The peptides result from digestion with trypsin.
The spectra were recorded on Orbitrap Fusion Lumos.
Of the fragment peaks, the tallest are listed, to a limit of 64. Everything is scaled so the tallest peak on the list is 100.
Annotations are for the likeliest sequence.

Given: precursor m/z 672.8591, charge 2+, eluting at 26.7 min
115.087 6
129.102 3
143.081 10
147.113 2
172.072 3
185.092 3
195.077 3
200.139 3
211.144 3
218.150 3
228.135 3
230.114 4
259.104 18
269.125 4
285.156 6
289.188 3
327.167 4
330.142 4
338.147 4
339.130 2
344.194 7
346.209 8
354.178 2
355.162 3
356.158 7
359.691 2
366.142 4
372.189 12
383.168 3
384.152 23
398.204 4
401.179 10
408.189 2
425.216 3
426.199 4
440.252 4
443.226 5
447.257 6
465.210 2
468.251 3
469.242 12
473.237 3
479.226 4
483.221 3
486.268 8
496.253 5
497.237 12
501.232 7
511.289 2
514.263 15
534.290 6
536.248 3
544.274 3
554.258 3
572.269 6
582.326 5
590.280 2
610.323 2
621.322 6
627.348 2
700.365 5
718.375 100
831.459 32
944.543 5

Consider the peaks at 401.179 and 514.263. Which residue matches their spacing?
The spacing of 113.084 matches leucine or isoleucine (L/I), whose residue mass is 113.084.

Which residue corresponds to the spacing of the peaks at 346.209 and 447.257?
Difference 101.048, in line with threonine (T) (residue mass 101.048).

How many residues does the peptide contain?
Length: 15 residues.

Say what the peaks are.
mz,ion
115.087,a2
129.102,y1-H2O
143.081,b2
147.113,y1
172.072,int(GN)
185.092,int(PS)
200.139,y2-H2O
211.144,int(IP)
218.150,y2
228.135,int(NI)
230.114,b3
259.104,int(SGN)
269.125,b4-H2O
285.156,int(GNI)
289.188,y3
330.142,int(ASGN)
346.209,y4
359.691,y8²⁺
372.189,int(SGNI)
383.168,b5-H2O
384.152,b5-NH3
401.179,b5
447.257,y5
486.268,a6
496.253,b6-H2O
497.237,b6-NH3
501.232,int(PSSTGA)
514.263,b6
534.290,y6
610.323,b7-NH3
621.322,y7
627.348,b7
700.365,y8-H2O
718.375,y8
831.459,y9
944.543,y10

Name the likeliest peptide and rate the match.
AASGNIIPSSTGAAK
Certainty: 99%

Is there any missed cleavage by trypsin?
None were missed.

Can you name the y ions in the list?
y1, y2, y3, y4, y5, y6, y7, y8, y9 and y10.

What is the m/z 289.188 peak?
Assignment for m/z 289.188: y3, i.e. the last 3 residues (AAK), charge 1+.

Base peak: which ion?
Identity of m/z 718.375: y8 - the last 8 residues (PSSTGAAK), charge 1+.